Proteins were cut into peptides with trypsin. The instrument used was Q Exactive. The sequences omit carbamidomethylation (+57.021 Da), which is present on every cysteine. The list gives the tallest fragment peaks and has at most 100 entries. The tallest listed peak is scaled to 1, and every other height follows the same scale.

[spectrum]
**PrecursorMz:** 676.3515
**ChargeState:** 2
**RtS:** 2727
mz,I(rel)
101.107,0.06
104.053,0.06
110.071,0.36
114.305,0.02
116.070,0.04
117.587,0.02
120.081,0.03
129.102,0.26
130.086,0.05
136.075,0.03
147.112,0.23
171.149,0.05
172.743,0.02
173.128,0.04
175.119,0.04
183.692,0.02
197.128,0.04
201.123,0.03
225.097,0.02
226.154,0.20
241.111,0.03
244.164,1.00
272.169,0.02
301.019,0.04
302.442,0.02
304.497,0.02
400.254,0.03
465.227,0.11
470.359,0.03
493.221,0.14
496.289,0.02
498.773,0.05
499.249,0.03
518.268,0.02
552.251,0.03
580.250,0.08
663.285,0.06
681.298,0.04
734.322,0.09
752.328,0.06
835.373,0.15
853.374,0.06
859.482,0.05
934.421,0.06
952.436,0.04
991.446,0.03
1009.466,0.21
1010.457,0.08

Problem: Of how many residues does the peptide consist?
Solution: 13 residues long.

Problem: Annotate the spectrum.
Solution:
147.112  y1
244.164  y2
400.254  y4
859.482  y9
498.773  y10(2+)
493.221  b4
580.250  b5
681.298  b6
752.328  b7
853.374  b8
1009.466  b10
129.102  y1-H2O
130.086  y1-NH3
226.154  y2-H2O
663.285  b6-H2O
734.322  b7-H2O
835.373  b8-H2O
197.128  a2
465.227  a4
173.128  internal-TV-CO
201.123  internal-TV
225.097  internal-HS
101.107  imm K
104.053  imm M
110.071  imm H

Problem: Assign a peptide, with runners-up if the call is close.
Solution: [Gln->pyro-Glu]-QIMHSTATVGVPK
How sure: near certain

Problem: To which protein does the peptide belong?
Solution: Molybdopterin-synthase adenylyltransferase (moeB, A0A0K2GDY5), residues 73 to 85.

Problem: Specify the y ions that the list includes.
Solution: y1, y2, y4, y9 and y10.

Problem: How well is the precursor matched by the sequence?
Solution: Calculated m/z: 676.3556; error: -6.0 ppm.

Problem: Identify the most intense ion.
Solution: The ion at m/z 244.164 is y2, corresponding to the last 2 residues (PK), charge 1+.